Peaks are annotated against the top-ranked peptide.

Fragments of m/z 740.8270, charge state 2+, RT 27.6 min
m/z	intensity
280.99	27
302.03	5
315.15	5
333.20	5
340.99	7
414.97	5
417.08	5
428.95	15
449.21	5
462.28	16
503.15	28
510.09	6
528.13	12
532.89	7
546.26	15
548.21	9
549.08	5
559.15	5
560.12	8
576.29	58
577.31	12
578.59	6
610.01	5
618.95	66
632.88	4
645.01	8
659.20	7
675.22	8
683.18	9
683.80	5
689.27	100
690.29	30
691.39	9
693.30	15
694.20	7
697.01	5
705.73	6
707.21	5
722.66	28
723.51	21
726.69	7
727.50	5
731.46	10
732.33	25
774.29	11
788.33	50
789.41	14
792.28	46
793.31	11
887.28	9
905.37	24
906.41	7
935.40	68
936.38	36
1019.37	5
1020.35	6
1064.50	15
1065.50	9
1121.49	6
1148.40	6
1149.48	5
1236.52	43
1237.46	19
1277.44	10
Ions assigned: 333.20 (y3 +EGK); 462.28 (y4 +E); 576.29 (y5 +N); 689.27 (y6 +L); 788.33 (y7 +V); 935.40 (y8 +F); 1064.50 (y9 +E); 532.89 (y9(2+)); 1121.49 (y10 +G); 1236.52 (y11 +N[+0.9840]); 618.95 (y11(2+)); 683.18 (y12(2+) +E); 417.08 (b4); 546.26 (b5 +E); 693.30 (b6 +F); 792.28 (b7 +V); 905.37 (b8 +L); 1019.37 (b9 +N); 1148.40 (b10 +E); 1277.44 (b11 +E); 315.15 (y3-H2O); 559.15 (y5-NH3); 528.13 (b5-H2O); 675.22 (b6-H2O); 774.29 (b7-H2O); 887.28 (b8-H2O); 577.31 (y5 isotope); 690.29 (y6 isotope); 694.20 (b6 isotope); 789.41 (y7 isotope); 793.31 (b7 isotope); 906.41 (b8 isotope); 936.38 (y8 isotope); 1065.50 (y9 isotope); 1149.48 (b10 isotope); 1237.46 (y11 isotope)
ID: DEN[+0.9840]GEFVLNEEGK - very strong
Formula: C62H93N15O27
Calculated mass: 1479.6365 Da
Precursor mass error: +2.0 ppm
Bond coverage: 11 of 12
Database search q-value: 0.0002
Protein match: Bifunctional protein FolD (folD, A0AAC9QSF5)
Protein's organism: Eubacterium limosum
Order taken from the database: G12-K13

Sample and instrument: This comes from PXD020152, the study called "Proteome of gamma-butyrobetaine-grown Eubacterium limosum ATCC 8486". This one is from Eubacterium limosum. Conditions of this sample: strain: ATCC 8486; genome: CP019962.1; material: cells; treatment: gamma-butyrobetaine as growth substrate; dose: 50 mM; medium: defined anaerobic low salt medium. The peptides result from digestion with trypsin. Data were collected on Orbitrap Fusion. Fragment m/z values are accurate only to about 0.5.